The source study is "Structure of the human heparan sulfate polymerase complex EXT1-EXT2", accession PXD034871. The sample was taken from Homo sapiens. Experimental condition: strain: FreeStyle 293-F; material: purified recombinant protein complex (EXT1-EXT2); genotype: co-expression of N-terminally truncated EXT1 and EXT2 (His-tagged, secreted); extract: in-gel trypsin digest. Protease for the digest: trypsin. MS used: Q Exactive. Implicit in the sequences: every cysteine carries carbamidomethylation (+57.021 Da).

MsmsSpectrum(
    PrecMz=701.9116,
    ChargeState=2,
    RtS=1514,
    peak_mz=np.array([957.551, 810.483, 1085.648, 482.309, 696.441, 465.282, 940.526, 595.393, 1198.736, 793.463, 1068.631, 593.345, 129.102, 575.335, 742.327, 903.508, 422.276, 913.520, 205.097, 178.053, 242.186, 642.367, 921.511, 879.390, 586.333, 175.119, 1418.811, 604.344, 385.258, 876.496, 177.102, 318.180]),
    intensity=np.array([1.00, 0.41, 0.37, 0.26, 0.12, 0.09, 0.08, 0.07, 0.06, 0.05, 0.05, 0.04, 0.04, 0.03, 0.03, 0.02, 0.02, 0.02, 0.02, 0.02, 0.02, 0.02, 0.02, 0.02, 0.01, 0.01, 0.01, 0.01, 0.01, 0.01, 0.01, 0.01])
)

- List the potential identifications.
  GFLKFNTIPPLR, firm, 99%

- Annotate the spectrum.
  175.12	y(1)
177.10	a(2)
205.10	b(2)
242.19	internal LK
318.18	b(3)
385.26	y(3)
465.28	y(4)-NH3
482.31	y(4)
575.34	b(5)-H2O
593.35	b(5)
595.39	y(5)
696.44	y(6)
793.46	y(7)-NH3
810.48	y(7)
903.51	b(8)-H2O
921.51	b(8)
940.53	y(8)-NH3
957.55	y(8)
1085.65	y(9)
1198.74	y(10)